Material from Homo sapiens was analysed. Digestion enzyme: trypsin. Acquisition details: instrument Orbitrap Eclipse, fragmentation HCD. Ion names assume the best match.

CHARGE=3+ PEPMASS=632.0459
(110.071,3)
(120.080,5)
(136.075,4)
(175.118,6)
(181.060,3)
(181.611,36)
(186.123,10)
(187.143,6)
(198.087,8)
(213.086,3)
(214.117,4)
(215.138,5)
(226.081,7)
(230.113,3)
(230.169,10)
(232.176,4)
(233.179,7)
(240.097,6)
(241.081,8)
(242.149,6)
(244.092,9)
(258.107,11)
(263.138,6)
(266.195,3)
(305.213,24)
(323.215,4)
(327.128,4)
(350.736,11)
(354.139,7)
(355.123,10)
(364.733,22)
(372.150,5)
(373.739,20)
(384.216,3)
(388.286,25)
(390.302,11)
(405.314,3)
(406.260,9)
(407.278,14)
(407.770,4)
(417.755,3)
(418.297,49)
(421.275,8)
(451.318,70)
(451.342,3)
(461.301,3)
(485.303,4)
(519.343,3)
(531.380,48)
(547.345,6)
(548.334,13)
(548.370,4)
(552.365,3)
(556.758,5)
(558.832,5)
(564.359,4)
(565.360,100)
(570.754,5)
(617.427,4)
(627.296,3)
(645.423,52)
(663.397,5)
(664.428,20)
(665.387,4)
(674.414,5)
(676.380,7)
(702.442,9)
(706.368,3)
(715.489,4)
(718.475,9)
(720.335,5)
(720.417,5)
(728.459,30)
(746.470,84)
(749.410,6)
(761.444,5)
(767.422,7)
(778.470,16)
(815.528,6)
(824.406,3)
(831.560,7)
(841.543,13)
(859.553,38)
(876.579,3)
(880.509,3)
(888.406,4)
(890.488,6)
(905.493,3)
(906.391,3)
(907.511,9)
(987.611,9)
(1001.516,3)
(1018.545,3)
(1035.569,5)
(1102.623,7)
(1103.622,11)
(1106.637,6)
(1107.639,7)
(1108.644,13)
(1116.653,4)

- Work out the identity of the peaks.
  565.36 [y2], 746.47 [b4], 451.32 [y1], 645.42 [b3], 418.30 [b1], 531.38 [b2], 859.55 [b5], 728.46 [b4-H2O], 305.21 [tag ion], 664.43 [y3], 778.47 [y4], 841.54 [b5-H2O], 548.33 [y2-NH3], 258.11 [internal QE], 390.30 [a1], 186.12 [internal NV-CO], 987.61 [b6], 718.48 [a4], 907.51 [y5], 244.09 [internal EN], 226.08 [internal EN-H2O], 354.14 [internal QEN-H2O], 831.56 [a5], 187.14 [internal TL-CO], 242.15 [internal LQ], 890.49 [y5-NH3], 240.10 [internal QE-H2O], 1035.57 [y6], 215.14 [internal TL], 372.15 [internal QEN], 761.44 [y4-NH3], 617.43 [a3], 214.12 [internal NV], 1116.65 [b7], 1018.55 [y6-NH3], 230.11 [internal QE-CO]

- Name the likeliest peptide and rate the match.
  1. [TMTpro]-LLNTLQENVNK[TMTpro] | 99%